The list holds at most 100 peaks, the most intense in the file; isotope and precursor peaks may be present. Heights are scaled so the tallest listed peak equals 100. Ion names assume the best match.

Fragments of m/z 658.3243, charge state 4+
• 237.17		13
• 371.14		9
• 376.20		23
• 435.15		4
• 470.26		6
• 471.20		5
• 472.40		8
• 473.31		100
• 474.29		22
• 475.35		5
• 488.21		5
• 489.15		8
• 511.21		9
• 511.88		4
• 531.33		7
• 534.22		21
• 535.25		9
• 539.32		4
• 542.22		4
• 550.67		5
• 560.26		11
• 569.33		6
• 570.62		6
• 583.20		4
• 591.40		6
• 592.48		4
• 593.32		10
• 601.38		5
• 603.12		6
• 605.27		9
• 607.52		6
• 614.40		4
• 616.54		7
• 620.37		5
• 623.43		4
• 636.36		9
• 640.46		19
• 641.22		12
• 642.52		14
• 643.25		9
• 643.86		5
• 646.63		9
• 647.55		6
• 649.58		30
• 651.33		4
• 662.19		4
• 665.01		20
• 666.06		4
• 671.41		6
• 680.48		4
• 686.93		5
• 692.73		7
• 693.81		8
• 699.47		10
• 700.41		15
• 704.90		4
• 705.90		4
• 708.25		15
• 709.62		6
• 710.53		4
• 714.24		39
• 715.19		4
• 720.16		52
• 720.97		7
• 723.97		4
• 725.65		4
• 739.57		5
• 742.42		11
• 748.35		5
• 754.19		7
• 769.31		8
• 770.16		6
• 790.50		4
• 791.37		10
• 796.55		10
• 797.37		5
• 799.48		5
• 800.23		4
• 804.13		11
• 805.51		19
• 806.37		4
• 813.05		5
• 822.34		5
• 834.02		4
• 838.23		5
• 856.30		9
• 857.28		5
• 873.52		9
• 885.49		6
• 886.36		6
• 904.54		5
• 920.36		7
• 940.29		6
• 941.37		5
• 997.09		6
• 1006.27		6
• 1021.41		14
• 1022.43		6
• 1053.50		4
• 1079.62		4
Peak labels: y1 (376.20) | y2 (473.31) | y2(2+) (237.17) | y3 (620.37) | y5 (822.34) | y10(2+) (636.36) | y11(2+) (665.01) | y12(2+) (700.41) | y15(2+) (856.30) | b3 (371.14) | b4 (534.22) | b6 (662.19) | b7 (791.37) | b8 (920.36) | b9 (1021.41) | y8(2+) or b9(2+) (511.21) | b15-H2O(2+) or y14-H2O(2+) (796.55) | y14(2+) or b15(2+) (805.51) | y2+i (474.29) | b4+i (535.25) | b9+i (1022.43)
Interpretation: (+42.01)-SLQYGAEETPLAGSYGAADSFPK(+229.16)
Estimated confidence: secure, 99%
Formula: C115[13C]4H177N26[15N]O40; Error: -2.6 ppm; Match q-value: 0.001; Protein match: Ras-related GTP-binding protein C (RRAGC, Q9HB90); Measured neutral mass: 2629.268 Da; Order not shown by the fragments: S1-Q3, G5-A6, P10-L11, S14-A18, D19-S20

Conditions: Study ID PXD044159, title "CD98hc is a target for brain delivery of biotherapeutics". Sample species: Homo sapiens. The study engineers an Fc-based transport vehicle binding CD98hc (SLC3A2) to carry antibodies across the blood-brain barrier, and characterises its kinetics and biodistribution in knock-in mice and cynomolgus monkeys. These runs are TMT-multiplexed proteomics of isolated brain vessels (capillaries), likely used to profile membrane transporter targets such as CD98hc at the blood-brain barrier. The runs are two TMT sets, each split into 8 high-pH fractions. Protein cleavage by trypsin. The peptide ions were fragmented by CID; the mass spectrometer was Orbitrap Fusion. Low-resolution MS/MS; allow 0.5 m/z on fragment masses.